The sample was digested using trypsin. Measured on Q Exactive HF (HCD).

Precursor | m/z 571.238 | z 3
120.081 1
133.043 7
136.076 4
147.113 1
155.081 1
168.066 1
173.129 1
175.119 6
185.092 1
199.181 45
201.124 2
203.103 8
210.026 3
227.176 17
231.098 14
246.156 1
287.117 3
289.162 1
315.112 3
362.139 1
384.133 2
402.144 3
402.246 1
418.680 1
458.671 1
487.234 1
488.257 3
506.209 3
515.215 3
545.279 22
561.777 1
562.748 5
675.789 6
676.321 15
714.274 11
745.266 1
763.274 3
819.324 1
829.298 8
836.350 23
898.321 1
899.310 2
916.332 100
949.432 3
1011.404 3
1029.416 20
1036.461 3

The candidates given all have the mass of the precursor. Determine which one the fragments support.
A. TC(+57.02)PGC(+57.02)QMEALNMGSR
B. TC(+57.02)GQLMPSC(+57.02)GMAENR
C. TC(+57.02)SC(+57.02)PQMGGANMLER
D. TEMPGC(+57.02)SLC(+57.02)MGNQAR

D: TEMPGC(+57.02)SLC(+57.02)MGNQAR. Ion matches (b and y): 1 for A, 2 for B, 1 for C and 13 for D.

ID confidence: very high, 99%
Annotation:
836.350	y7
545.279	y5
676.321	y6
231.098	b2
203.103	a2
133.043	imm C(cam)
175.119	y1
675.789	y12^2
315.112	PGC(+57.02) internal
949.432	y8
402.144	PGC(+57.02)S internal
763.274	b7
1036.461	y9
488.257	y4
819.324	y7-NH3
362.139	b3
745.266	b7-H2O
246.156	y2
418.680	y7^2